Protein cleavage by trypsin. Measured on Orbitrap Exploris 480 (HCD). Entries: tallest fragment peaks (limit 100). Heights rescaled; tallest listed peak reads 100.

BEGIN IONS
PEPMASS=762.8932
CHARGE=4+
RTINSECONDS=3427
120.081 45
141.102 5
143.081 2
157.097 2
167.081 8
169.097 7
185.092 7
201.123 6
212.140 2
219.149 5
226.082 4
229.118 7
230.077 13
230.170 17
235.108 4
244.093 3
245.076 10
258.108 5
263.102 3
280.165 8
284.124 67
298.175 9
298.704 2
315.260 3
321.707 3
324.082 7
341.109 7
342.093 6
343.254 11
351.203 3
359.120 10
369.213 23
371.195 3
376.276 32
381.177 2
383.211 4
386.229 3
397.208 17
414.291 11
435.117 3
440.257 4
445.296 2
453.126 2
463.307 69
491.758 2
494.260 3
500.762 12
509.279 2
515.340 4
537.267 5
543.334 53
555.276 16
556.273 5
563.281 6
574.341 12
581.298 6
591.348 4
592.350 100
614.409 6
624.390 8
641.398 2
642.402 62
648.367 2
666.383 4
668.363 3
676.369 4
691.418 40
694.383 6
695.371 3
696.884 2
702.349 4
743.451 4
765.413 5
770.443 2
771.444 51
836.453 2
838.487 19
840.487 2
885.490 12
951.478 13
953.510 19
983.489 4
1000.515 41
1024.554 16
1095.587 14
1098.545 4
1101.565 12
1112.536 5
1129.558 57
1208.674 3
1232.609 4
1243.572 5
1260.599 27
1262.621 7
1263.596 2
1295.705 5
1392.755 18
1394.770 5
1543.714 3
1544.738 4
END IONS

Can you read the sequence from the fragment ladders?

The uncharged mass of the precursor at m/z 762.8932 (4+) is 3047.544 Da.

The y series is read from the C-terminus and starts from water plus a proton (19.018):
y1 376.276: +357.258 = K(+229.16)
y2 463.307: +87.031 = S
y3 592.350: +129.043 = E
y4 691.418: +99.068 = V
y5 838.487: +147.069 = F
y6 953.510: +115.023 = D
y7 1024.554: +71.044 = A
y8 1095.587: +71.033 = A
y9 1208.674: +113.087 = L/I
y10 1295.705: +87.031 = S
y11 1392.755: +97.050 = P
Difference between MH+ and the last y ion: 1655.80 = unidentified residues

Starting from a proton (1.007), the b series reads from the N-terminus:
b1 343.254: +342.247 = L/I with the terminal +229.16
b2 414.291: +71.037 = A
b3 543.334: +129.043 = E
b4 642.402: +99.068 = V
b5 771.444: +129.042 = E
b6 885.490: +114.046 = N
b7 1000.515: +115.025 = D
b8 1129.558: +129.043 = E
b9 1260.599: +131.041 = M
b? 1543.714: +283.115 = a gap that fits P + W (order open)

From b 1543.714, y 1392.755 and the neutral mass: 113.09 = L/I

Together the steps give [TMT6plex]-LAEVENDEM[gap 283.115]LPSLAADFVESK[TMT6plex], with each open stretch written as its mass. Each L may be isoleucine.

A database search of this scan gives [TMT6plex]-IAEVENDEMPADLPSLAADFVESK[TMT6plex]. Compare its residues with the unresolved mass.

283.115: PAD, 283.117 by calculation
The peptide's calculated mass is 3047.541 Da.

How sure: 0.99
Marked peaks: [(120.081, "Imm-F"), (141.102, "int. PA-CO"), (143.081, "int. AA"), (157.097, "int. PS-CO"), (167.081, "int. PS-H2O"), (169.097, "int. PA"), (185.092, "int. PS"), (201.123, "int. SL"), (226.082, "int. EN-H2O"), (229.118, "int. EV"), (230.077, "int. ND"), (230.170, "tag ion"), (235.108, "int. DF-CO"), (244.093, "int. EN"), (245.076, "int. DE"), (258.108, "int. AAD"), (263.102, "int. DF"), (280.165, "int. LPS-H2O"), (284.124, "int. PAD"), (298.175, "int. LPS"), (315.260, "a1"), (341.109, "int. END-H2O"), (343.254, "b1"), (359.120, "int. END"), (369.213, "int. PSLA"), (371.195, "int. LAAD"), (376.276, "y1"), (397.208, "int. PADL"), (414.291, "b2"), (445.296, "y2-H2O"), (463.307, "y2"), (494.260, "int. PADLP"), (515.340, "a3"), (543.334, "b3"), (555.276, "int. PSLAAD"), (574.341, "y3-H2O"), (592.350, "y3"), (614.409, "a4"), (624.390, "b4-H2O"), (642.402, "b4"), (691.418, "y4"), (696.884, "y11++"), (743.451, "a5"), (771.444, "b5"), (838.487, "y5"), (885.490, "b6"), (953.510, "y6"), (983.489, "b7-NH3"), (1000.515, "b7"), (1024.554, "y7"), (1095.587, "y8"), (1101.565, "a8"), (1112.536, "b8-NH3"), (1129.558, "b8"), (1208.674, "y9"), (1232.609, "a9"), (1243.572, "b9-NH3"), (1260.599, "b9"), (1295.705, "y10"), (1392.755, "y11"), (1543.714, "b12")]